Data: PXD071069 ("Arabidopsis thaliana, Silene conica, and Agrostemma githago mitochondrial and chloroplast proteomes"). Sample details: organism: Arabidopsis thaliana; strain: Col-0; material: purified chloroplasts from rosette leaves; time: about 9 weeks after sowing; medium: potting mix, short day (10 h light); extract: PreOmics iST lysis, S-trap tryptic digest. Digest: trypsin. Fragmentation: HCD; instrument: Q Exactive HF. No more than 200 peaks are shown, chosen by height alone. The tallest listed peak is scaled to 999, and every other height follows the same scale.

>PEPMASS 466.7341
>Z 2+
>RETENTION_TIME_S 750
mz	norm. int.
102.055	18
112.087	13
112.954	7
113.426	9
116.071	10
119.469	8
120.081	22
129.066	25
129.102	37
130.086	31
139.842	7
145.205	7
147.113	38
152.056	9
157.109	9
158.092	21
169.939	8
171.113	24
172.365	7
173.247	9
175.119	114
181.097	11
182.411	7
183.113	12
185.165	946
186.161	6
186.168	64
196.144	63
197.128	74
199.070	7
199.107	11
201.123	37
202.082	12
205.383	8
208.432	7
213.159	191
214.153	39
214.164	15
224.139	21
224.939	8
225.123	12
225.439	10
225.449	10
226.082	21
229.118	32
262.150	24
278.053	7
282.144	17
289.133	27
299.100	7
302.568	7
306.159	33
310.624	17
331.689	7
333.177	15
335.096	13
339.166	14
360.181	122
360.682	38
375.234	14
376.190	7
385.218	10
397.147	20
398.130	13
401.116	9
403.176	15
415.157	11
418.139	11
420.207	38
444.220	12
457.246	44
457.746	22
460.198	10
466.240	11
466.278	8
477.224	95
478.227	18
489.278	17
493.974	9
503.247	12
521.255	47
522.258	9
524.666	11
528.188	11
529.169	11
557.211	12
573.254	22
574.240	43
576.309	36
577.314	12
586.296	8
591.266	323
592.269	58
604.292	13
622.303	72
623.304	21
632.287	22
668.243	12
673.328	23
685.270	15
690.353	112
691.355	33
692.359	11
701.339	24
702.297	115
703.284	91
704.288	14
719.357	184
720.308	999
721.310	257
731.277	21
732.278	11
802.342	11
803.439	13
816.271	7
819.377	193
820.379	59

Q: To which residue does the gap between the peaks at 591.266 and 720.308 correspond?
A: A difference of 129.042 is observed; it matches glutamate (E), residue mass 129.043.

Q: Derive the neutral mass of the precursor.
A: The value is 931.454 Da, the product of (m/z − 1.00728) and 2.

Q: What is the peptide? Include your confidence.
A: LVENGNMR - very high, 99%

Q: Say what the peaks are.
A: 175.12: y1+; 306.16: y2+; 420.21: y3+; 477.22: y4+; 591.27: y5+; 720.31: y6+; 819.38: y7+; 213.16: b2+; 157.11: y1-H2O+; 158.09: y1-NH3+; 289.13: y2-NH3+; 403.18: y3-NH3+; 460.20: y4-NH3+; 574.24: y5-NH3+; 702.30: y6-H2O+; 703.28: y6-NH3+; 185.17: a2+; 201.12: internal VE-CO; 229.12: internal VE; 415.16: internal ENGN; 102.06: immonium E; 112.09: immonium R-NH3; 186.17: a2+ isotope; 214.16: b2+ isotope; 478.23: y4+ isotope; 592.27: y5+ isotope; 704.29: y6-NH3+ isotope; 721.31: y6+ isotope; 820.38: y7+ isotope

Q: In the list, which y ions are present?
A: y1, y2, y3, y4, y5, y6 and y7.

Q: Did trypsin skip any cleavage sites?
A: Zero missed sites.

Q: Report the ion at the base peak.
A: The signal at m/z 720.308 corresponds to y6+, namely the last 6 residues (ENGNMR), charge 1+.